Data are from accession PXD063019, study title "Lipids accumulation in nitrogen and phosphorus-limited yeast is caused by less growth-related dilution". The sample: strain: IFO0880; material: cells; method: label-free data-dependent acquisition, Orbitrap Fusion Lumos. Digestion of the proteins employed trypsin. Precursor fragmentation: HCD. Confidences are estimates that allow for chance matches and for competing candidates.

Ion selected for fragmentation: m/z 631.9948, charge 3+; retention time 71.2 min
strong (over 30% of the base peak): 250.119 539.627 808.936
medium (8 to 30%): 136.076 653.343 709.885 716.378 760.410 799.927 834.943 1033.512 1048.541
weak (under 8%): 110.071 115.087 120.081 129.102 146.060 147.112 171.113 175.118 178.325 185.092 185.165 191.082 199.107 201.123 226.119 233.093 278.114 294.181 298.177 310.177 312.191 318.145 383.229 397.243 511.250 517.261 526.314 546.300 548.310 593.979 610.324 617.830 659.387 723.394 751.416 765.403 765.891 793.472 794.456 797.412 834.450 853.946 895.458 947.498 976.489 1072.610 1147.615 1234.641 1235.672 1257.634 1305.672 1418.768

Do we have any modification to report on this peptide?
No, none to report.

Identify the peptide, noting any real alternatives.
NYPTLASVTHSLVNSYK
Confidence: secure
Runners-up: none

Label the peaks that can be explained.
| m/z | ion |
|---|---|
| 808.936 | y15 2+ |
| 250.119 | a2 |
| 539.627 | y15 3+ |
| 136.076 | imm(Y) |
| 760.410 | y14 2+ |
| 653.343 | y12 2+ |
| 709.885 | y13 2+ |
| 1048.541 | y9 |
| 799.927 | y15-H2O 2+ |
| 278.114 | b2 |
| 1234.641 | y11 |
| 1305.672 | y12 |
| 617.830 | y11 2+ |
| 199.107 | y3 2+ |
| 312.191 | PTL internal |
| 294.181 | PTL-H2O internal |
| 511.250 | y4 |
| 147.112 | y1 |
| 129.102 | y1-H2O |
| 110.071 | imm(H) |
| 593.979 | y16 3+ |
| 1418.768 | y13 |
| 610.324 | y5 |
| 310.177 | y2 |
| 383.229 | PTLA internal |
| 723.394 | y6 |
| 751.416 | y14-H2O 2+ |
| 201.123 | VT internal |
| 1147.615 | y10 |